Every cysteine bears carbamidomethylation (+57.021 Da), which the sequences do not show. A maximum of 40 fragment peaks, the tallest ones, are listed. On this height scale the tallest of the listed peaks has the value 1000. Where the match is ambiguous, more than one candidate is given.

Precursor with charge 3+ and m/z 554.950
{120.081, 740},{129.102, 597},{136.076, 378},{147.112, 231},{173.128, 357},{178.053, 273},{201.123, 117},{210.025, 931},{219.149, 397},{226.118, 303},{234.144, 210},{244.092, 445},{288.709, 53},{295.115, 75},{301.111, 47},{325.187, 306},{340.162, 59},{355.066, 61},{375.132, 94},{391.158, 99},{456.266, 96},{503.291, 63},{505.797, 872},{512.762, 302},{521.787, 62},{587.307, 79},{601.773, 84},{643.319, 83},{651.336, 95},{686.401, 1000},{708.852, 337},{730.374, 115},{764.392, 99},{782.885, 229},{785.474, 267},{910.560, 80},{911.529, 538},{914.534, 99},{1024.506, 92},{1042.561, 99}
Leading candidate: VFDQMMPKPNQISK
Assignment confidence: near certain, 99%
PTMs: none; Formula: C73H119N19O21S2; Calculated mass: 1661.8269 Da; Explained intensity: 36%; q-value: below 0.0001; Precursor neutral mass: 1661.828 Da
Ions assigned: 147.11 = y1 | 234.14 = y2 | 911.53 = y8 | 456.27 = y8²⁺ | 1042.56 = y9 | 521.79 = y9²⁺ | 587.31 = y10²⁺ | 651.34 = y11²⁺ | 708.85 = y12²⁺ | 129.10 = y1-H2O | 219.15 = a2 | 340.16 = int(PNQ) | 375.13 = int(DQM) | 391.16 = int(FDQ) | 120.08 = imm F

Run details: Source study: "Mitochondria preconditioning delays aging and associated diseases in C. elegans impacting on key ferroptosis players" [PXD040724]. Biological source: Caenorhabditis elegans. Sample conditions: material: whole worms; extract: tryptic digest of worm lysate. Digested with trypsin. Data acquired on Q Exactive.